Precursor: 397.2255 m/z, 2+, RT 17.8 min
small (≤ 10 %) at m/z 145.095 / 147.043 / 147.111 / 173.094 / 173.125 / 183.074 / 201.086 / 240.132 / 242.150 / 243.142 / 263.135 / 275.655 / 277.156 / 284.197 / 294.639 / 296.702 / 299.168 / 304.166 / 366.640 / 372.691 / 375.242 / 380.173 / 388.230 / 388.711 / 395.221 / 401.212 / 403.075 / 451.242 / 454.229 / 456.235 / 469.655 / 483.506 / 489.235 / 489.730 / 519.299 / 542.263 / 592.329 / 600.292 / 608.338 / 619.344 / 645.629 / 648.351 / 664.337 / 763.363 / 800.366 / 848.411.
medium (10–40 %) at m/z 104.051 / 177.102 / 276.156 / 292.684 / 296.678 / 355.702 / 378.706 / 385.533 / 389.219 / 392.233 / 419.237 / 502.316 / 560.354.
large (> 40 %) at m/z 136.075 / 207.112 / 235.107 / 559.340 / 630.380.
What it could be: {"YAGLLEK": "strong"}
Mods: none; Chemical formula: C37H60N8O11; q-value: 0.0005; Source protein: Platelet-activating factor acetylhydrolase IB subunit beta (PAFAH1B1, P43034); Residues: 47-53; Species: Homo sapiens; Precursor neutral mass: 792.436 Da; Stretches of unproven order: none
Identified fragments:
Imm-Y: 136.075
y1: 147.111
a2: 207.112
b2: 235.107
int. AGL: 242.150
y2: 276.156
int. GLL: 284.197
precursor-NH3^2+: 388.711
y4: 502.316
y5: 559.340
y6: 630.380

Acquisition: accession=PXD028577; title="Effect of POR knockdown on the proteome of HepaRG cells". Derived from Homo sapiens. Experimental condition: strain: HepaRG; material: differentiated HepaRG cells. Digestion was done with trypsin. Mass spectrometer used: 6550 iFunnel Q-TOF LC/MS.